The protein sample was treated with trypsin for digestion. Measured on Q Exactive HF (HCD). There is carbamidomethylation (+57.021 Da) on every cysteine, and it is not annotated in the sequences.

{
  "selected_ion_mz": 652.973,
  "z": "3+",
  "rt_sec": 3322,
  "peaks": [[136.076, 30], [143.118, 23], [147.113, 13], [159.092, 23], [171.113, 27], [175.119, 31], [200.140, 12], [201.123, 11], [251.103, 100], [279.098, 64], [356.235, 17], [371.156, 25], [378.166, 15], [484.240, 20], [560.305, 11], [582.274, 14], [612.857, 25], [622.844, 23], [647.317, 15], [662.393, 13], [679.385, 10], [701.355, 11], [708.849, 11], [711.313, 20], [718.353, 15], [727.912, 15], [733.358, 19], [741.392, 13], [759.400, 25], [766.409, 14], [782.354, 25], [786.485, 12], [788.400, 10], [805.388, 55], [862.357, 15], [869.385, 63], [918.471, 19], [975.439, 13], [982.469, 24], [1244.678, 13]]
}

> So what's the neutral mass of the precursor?
A neutral mass of 1955.897 Da follows from (m/z − 1.00728) × 3.

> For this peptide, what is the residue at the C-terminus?
It is arginine (R).

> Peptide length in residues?
17 residues in total.

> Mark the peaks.
y1 at 175.119; y4 at 582.274; y5 at 711.313; y6 at 782.354; y7 at 869.385; y8 at 982.469; y13++ at 733.358; b2 at 279.098; b3 at 378.166; b8 at 862.357; b9 at 975.439; y6-CH4SO at 718.353; y7-CH4SO at 805.388; y8-CH4SO at 918.471; y11-H2O++ at 647.317; y13-CH4SO++ at 701.355; a2 at 251.103; internal-LS at 201.123; internal-PGSE at 371.156; internal-PGSEI at 484.240; imm. Y at 136.076

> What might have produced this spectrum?
DYVNPGSEILSAEM(+15.99)M(+15.99)LR
Confidence: confident, 99%

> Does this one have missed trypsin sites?
Zero missed sites.

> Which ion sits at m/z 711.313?
The peak at m/z 711.313 is assigned to y5, which represents the last 5 residues (EMMLR), charge 1+.

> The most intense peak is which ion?
Assignment for m/z 251.103: a2, i.e. the first 2 residues (DY), charge 1+, minus CO.

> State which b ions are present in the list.
b2, b3, b8 and b9.